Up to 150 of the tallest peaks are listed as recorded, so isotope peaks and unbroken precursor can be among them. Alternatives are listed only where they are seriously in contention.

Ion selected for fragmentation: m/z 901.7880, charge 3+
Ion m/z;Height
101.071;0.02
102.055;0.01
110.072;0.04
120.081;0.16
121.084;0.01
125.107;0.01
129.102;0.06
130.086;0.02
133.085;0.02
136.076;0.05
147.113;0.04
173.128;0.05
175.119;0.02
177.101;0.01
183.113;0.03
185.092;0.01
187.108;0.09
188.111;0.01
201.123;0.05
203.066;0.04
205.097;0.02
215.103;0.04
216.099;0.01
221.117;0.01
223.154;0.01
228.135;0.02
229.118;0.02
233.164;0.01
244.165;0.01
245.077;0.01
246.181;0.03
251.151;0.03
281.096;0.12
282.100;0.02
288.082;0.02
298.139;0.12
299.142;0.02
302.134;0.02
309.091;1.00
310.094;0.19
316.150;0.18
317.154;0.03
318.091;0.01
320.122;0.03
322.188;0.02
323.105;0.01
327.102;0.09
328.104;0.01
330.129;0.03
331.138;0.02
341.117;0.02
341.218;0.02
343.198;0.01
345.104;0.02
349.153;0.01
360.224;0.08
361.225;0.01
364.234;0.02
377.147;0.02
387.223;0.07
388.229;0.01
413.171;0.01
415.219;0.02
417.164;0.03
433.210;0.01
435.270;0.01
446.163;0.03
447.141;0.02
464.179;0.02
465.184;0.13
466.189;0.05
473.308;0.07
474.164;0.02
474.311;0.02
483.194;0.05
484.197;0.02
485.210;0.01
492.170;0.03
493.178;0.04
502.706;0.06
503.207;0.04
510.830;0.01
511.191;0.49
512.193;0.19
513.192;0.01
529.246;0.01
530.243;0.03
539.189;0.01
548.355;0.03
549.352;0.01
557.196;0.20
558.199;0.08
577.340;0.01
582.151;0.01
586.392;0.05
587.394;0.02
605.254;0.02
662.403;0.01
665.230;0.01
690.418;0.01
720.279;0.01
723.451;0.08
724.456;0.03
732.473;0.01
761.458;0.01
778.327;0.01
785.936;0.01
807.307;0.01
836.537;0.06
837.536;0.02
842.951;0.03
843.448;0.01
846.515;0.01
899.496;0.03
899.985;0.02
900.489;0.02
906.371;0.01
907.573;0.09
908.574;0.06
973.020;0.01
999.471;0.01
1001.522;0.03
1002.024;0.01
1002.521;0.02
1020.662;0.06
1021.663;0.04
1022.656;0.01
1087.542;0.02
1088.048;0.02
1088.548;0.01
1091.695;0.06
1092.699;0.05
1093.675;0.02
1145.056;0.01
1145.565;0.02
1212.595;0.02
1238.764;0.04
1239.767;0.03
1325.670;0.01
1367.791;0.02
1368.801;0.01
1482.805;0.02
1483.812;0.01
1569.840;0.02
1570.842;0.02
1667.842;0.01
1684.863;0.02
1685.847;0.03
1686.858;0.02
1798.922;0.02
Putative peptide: LSDVDGDGFLDSDEFALALHLINVK - confident, 99%
Elemental formula: C121H187N29O41; Matched intensity: 39%; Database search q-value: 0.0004; Measured neutral mass: 2702.342 Da
Labelled peaks: 316.150 b3; 120.081 imm F; 298.139 b3-H2O; 907.573 y8; 360.224 y3; 723.451 y6; 473.308 y4; 387.223 a4; 129.102 y1-H2O; 1091.695 y10; 836.537 y7; 1020.662 y9; 908.574 y8 iso1; 201.123 b2; 586.392 y5; 173.128 a2; 1092.699 y10 iso1; 147.113 y1; 110.072 imm H; 1238.764 y11; 1021.663 y9 iso1; 320.122 int(DGF); 724.456 y6 iso1; 1239.767 y11 iso1; 899.496 y16++; 417.164 int(SDVD); 317.154 b3 iso1; 842.951 y15++; 246.181 y2; 183.113 b2-H2O; 330.129 int(DVD); 530.243 b5; 1001.522 y18++; 302.134 int(SDV); 837.536 y7 iso1; 345.104 int(DGDG); 1684.863 y15; 1088.048 y20++ iso1; 130.086 y1-NH3; 474.311 y4 iso1; 415.219 b4; 1087.542 y20++; 1482.805 y13; 322.188 int(ALH); 364.234 int(LHL); 299.142 b3-H2O iso1; 1569.840 y14; 587.394 y5 iso1; 1367.791 y12; 288.082 int(DGD); 1570.842 y14 iso1; 377.147 int(GDGF); 341.218 int(LIN); 973.020 y17++; 843.448 y15++ iso1; 435.270 int(LALH); 318.091 int(DSD); 1088.548 y20++ iso2; 1368.801 y12 iso1; 1483.812 y13 iso1; 343.198 y3-NH3; 361.225 y3 iso1; 388.229 a4 iso1; 433.210 int(DGFL); 102.055 imm E; 1145.056 y21++; 1002.024 y18++ iso1; 906.371 b9; 121.084 imm F iso1; 510.830 y9++; 1667.842 y15-NH3

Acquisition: Origin (species): Drosophila melanogaster. Conditions of this sample: strain: w1118; material: ovary; genotype: wild type (control); time: 3-5 days old; treatment: Nxf3 immunoprecipitation; extract: anti-Nxf3 immunoprecipitate, on-bead trypsin digest. The digest was prepared with trypsin. Instrument used: Q Exactive HF. Fragmentation used: HCD.